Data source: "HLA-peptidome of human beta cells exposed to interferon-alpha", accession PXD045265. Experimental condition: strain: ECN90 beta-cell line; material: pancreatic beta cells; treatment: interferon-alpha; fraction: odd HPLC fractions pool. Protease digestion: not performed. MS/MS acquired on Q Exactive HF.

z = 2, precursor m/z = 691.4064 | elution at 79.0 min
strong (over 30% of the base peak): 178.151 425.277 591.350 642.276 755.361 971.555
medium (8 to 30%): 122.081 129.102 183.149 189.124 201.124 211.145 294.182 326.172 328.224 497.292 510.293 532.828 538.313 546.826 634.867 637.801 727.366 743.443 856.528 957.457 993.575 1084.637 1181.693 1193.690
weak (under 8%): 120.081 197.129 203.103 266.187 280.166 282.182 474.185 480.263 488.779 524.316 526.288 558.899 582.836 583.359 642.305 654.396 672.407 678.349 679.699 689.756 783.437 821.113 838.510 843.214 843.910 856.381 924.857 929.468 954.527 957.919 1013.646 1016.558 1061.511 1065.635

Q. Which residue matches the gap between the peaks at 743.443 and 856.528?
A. The match is leucine or isoleucine (L/I): gap 113.085, residue mass 113.084.

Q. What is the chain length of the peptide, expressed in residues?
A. The peptide is 13 residues long.

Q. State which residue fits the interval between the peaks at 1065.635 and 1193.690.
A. Subtraction gives 128.055, which matches the residue mass of glutamine (Q) (128.059).

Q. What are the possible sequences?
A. ISPLDLAKLNQVA
Reliability: 99%

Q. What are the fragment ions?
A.
189.124 y2
201.124 b2
280.166 b3-H2O
326.172 int PLD
510.293 int PLDLA
524.316 b10-H2O²⁺
526.288 b5
582.836 y11-NH3²⁺
591.350 y11²⁺
634.867 y12²⁺
672.407 y6
743.443 y7
838.510 b8
856.528 y8
954.527 y9-NH3
971.555 y9
1065.635 b10
1084.637 y10
1181.693 y11
1193.690 b11

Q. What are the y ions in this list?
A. y2, y6, y7, y8, y9, y10, y11 and y12.

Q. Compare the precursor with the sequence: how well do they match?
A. m/z calculated: 691.4061. Resulting error: +0.4 ppm.

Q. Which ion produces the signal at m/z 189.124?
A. The annotation at m/z 189.124 is y2, which stands for the last 2 residues (VA), charge 1+.

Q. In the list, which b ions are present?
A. b2, b5, b8, b10 and b11.